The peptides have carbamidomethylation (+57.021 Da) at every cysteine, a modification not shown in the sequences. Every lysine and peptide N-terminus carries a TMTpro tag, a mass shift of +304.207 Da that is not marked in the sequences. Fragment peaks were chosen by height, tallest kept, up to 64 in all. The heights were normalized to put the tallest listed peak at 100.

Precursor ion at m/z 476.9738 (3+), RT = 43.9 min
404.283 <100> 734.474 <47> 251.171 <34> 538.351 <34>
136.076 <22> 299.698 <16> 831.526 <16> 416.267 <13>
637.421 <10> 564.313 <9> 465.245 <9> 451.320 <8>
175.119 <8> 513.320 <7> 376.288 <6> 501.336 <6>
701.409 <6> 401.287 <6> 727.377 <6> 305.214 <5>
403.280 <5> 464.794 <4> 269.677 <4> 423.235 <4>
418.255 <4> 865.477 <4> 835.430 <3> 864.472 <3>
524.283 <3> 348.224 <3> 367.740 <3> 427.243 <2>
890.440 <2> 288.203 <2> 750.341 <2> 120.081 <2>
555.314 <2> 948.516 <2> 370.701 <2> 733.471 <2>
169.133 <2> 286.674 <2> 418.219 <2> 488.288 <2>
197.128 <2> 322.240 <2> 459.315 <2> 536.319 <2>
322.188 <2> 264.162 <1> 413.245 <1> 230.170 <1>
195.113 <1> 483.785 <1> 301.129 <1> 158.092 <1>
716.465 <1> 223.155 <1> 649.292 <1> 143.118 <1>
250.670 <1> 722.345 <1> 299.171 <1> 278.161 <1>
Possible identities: {"VPPPPVSK": "firm, 99%"}
Mods: only the fixed ones
Molecular formula: C55[13C]14H115N11[15N]4O16
Theoretical neutral mass: 1427.8997 Da
Error: -0.1 ppm
Intensity explained: 59%
Source protein: Rho GTPase-activating protein 21 (Arhgap21, Q6DFV3)
Taxon: Mus musculus
Measured neutral mass: 1427.900 Da
Peak labels:
404.283 <100>[b1] 734.474 <47>[y4] 251.171 <34>[unknown] 538.351 <34>[y2]
136.076 <22>[unknown] 299.698 <16>[unknown] 831.526 <16>[y5] 416.267 <13>[y5(2+)]
637.421 <10>[y3] 564.313 <9>[unknown] 465.245 <9>[unknown] 451.320 <8>[y1]
175.119 <8>[unknown] 513.320 <7>[y7(2+)] 376.288 <6>[a1] 501.336 <6>[b2]
701.409 <6>[unknown] 401.287 <6>[unknown] 727.377 <6>[unknown] 305.214 <5>[cleaved tag]
403.280 <5>[unknown] 464.794 <4>[y6(2+)] 269.677 <4>[y2(2+)] 423.235 <4>[unknown]
418.255 <4>[unknown] 865.477 <4>[unknown] 835.430 <3>[unknown] 864.472 <3>[unknown]
524.283 <3>[unknown] 348.224 <3>[unknown] 367.740 <3>[y4(2+)] 427.243 <2>[unknown]
890.440 <2>[unknown] 288.203 <2>[unknown] 750.341 <2>[unknown] 120.081 <2>[unknown]
555.314 <2>[unknown] 948.516 <2>[unknown] 370.701 <2>[unknown] 733.471 <2>[unknown]
169.133 <2>[internal PV-28] 286.674 <2>[unknown] 418.219 <2>[unknown] 488.288 <2>[internal PPPPV]
197.128 <2>[internal PV] 322.240 <2>[unknown] 459.315 <2>[unknown] 536.319 <2>[unknown]
322.188 <2>[unknown] 264.162 <1>[unknown] 413.245 <1>[unknown] 230.170 <1>[unknown]
195.113 <1>[internal PP] 483.785 <1>[unknown] 301.129 <1>[unknown] 158.092 <1>[unknown]
716.465 <1>[y4-18] 223.155 <1>[unknown] 649.292 <1>[unknown] 143.118 <1>[unknown]
250.670 <1>[unknown] 722.345 <1>[unknown] 299.171 <1>[unknown] 278.161 <1>[unknown]

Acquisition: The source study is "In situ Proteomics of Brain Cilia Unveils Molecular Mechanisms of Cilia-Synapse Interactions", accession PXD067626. Species: Mus musculus. The enzyme used for digestion was trypsin. The peptide ions were fragmented by HCD.